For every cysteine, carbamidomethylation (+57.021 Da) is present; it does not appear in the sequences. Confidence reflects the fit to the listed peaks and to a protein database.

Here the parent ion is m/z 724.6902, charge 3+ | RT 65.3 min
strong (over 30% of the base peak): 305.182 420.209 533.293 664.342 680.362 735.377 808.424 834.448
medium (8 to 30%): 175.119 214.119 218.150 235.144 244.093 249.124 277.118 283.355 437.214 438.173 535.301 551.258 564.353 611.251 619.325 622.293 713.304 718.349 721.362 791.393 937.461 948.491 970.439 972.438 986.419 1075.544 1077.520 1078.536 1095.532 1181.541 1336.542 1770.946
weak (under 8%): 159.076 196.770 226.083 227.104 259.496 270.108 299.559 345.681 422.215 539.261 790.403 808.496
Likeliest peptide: LGEHNIAVNEGTEQFIN[Deamidated]SAK (99%)
Modified residues: deamidation on N17 | Formula: C93H146N26O34 | Calculated monoisotopic mass: 2171.0495 Da | Mass error: -0.3 ppm | Backbone bonds with an ion: 14 of 19 | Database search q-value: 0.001 | Stretches of unproven order: L1-H4, G11-T12, A19-K20
What each peak is:
- internal-GT, 159.076
- internal-VN, 214.119
- y2, 218.150
- internal-NE-H2O, 226.083
- internal-NE, 244.093
- y3, 305.182
- y4, 420.209
- b4, 437.214
- internal-GEHN, 438.173
- y5, 533.293
- b5, 551.258
- b6, 664.342
- y6, 680.362
- b7-NH3, 718.349
- b7, 735.377
- y7-H2O, 790.403
- y7-NH3, 791.393
- y7, 808.424
- b8, 834.448
- y8, 937.461
- b9, 948.491
- y10, 1095.532

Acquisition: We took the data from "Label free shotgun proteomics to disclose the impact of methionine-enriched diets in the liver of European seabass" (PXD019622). Sample: Dicentrarchus labrax. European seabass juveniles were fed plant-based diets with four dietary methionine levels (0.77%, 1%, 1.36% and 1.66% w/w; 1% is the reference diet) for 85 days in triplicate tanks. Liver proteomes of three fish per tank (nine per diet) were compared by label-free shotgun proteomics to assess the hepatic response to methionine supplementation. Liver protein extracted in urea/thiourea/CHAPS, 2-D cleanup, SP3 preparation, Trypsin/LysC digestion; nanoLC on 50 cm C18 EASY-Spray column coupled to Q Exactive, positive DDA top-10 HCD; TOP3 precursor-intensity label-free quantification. Sample conditions: material: liver; time: 85 days of feeding. The sample was digested using trypsin. Acquired on Q Exactive.